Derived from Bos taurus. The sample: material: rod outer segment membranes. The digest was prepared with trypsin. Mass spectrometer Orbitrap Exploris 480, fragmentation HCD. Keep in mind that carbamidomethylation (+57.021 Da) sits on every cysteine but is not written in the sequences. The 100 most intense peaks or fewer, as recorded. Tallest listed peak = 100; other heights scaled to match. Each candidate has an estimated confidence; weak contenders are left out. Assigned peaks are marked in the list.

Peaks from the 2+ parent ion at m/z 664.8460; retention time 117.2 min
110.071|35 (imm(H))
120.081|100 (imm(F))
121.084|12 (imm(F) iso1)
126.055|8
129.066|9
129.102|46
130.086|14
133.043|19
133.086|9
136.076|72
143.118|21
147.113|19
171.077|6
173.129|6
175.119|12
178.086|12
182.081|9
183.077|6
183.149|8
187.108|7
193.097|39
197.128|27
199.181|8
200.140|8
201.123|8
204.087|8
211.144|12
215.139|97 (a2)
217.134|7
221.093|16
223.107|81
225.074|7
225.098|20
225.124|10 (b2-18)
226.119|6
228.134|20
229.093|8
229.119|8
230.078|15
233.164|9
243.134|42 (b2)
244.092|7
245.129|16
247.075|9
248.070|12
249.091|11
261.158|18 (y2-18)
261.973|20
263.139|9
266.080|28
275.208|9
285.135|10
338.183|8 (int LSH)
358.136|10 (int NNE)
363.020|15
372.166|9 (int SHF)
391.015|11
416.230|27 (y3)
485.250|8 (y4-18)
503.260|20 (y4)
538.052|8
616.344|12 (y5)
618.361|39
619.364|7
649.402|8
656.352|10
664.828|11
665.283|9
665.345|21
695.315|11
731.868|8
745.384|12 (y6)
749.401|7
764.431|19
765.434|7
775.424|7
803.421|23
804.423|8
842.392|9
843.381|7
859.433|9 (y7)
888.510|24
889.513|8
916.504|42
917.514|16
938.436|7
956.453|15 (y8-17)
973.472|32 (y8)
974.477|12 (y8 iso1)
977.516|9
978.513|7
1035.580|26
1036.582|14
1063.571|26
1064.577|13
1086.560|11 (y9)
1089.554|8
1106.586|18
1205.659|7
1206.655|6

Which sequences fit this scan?
1. ELINNELSHFL (99%)

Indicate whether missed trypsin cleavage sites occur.
Zero missed sites.